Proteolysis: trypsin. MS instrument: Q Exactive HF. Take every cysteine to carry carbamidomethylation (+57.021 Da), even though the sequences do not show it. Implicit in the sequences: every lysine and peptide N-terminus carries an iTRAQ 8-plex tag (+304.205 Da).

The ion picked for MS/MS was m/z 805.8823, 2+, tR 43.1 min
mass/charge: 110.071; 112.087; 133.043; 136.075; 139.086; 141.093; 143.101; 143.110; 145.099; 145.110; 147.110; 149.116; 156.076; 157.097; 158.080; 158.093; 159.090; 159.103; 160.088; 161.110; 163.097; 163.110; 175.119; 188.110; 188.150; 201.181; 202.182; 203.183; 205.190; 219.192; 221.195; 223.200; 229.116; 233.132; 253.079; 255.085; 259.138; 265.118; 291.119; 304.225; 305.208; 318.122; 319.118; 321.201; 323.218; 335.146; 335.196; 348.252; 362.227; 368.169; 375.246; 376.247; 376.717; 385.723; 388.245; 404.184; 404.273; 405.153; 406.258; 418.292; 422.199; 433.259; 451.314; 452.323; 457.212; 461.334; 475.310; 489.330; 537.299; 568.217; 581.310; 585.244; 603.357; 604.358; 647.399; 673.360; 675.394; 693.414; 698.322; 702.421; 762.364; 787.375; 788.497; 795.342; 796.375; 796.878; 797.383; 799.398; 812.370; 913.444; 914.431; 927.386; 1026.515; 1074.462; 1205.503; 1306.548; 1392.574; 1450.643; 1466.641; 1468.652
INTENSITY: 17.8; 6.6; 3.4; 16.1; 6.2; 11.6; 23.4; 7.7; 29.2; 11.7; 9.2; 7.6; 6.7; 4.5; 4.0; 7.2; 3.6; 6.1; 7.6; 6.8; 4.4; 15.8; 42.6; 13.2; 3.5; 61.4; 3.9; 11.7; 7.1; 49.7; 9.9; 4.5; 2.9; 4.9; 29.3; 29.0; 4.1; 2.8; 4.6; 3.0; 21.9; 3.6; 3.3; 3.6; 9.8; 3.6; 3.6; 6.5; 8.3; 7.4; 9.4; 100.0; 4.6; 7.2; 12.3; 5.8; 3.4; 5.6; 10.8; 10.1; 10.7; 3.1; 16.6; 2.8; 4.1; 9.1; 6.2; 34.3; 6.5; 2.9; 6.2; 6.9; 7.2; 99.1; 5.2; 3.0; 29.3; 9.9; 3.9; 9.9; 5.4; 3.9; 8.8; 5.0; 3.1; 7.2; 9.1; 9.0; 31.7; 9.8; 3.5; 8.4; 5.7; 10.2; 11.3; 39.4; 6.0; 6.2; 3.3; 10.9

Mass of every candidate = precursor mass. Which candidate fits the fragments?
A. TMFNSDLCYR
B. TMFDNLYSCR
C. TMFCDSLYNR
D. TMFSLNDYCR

B, peptide TMFDNLYSCR. b and y ions with a match: 6 for A, 13 for B, 6 for C and 7 for D.

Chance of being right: 0.99
Fragment ions: 175.119: y1, 335.146: y2, 585.244: y4, 698.322: y5, 812.370: y6, 927.386: y7, 1074.462: y8, 1205.503: y9, 406.258: b1, 537.299: b2, 799.398: b4, 913.444: b5, 1026.515: b6, 158.093: y1-NH3, 318.122: y2-NH3, 405.153: y3-NH3, 568.217: y4-NH3, 795.342: y6-NH3, 796.878: precursor-H2O++, 112.087: imm. R-NH3, 133.043: imm. C(cam), 136.075: imm. Y, 797.383: precursor-H2O++ 13C